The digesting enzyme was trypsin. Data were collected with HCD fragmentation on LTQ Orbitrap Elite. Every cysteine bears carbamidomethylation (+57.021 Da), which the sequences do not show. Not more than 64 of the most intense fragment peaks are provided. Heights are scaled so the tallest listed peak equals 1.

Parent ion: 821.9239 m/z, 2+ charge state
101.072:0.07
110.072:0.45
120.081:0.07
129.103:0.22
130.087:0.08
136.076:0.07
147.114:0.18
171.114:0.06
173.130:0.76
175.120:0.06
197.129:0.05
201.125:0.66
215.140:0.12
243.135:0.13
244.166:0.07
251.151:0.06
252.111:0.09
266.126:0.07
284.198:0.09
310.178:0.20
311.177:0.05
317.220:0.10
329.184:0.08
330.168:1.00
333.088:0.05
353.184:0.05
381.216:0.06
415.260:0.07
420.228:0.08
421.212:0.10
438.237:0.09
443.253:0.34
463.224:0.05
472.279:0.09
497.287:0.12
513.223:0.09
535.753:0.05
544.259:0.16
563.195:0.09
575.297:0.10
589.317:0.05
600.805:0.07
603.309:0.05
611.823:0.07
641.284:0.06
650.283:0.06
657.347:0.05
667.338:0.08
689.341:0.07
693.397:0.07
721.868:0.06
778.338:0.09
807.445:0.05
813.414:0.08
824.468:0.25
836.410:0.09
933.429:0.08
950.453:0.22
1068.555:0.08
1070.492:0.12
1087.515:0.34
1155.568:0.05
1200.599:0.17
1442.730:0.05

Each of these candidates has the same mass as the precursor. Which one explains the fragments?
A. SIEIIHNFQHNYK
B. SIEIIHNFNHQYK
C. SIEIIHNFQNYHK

B, which is SIEIIHNFNHQYK. Matched b and y ion counts: 18 for A, 22 for B and 16 for C.

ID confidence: very high
Annotated peaks: {"y1": 147.114, "y2": 310.178, "y3": 438.237, "y4": 575.297, "y5": 689.341, "y6": 836.410, "y7": 950.453, "y8": 1087.515, "y8(2+)": 544.259, "y9": 1200.599, "y9(2+)": 600.805, "y10(2+)": 657.347, "y11": 1442.730, "y11(2+)": 721.868, "b2": 201.125, "b3": 330.168, "b4": 443.253, "b6": 693.397, "b7": 807.445, "b9": 1068.555, "b10(2+)": 603.309, "b11(2+)": 667.338, "y1-H2O": 129.103, "y1-NH3": 130.087, "y3-H2O": 420.228, "y3-NH3": 421.212, "y7-NH3": 933.429, "y8-NH3": 1070.492, "y8-NH3(2+)": 535.753, "a2": 173.130, "a4": 415.260, "prec-NH3(2+)": 813.414, "int(IE-CO)": 215.140, "int(IE)": 243.135, "int(IH)": 251.151, "int(HN)": 252.111, "int(HQ)": 266.126, "int(HNFN)": 513.223, "Q immonium": 101.072, "H immonium": 110.072, "F immonium": 120.081, "Y immonium": 136.076}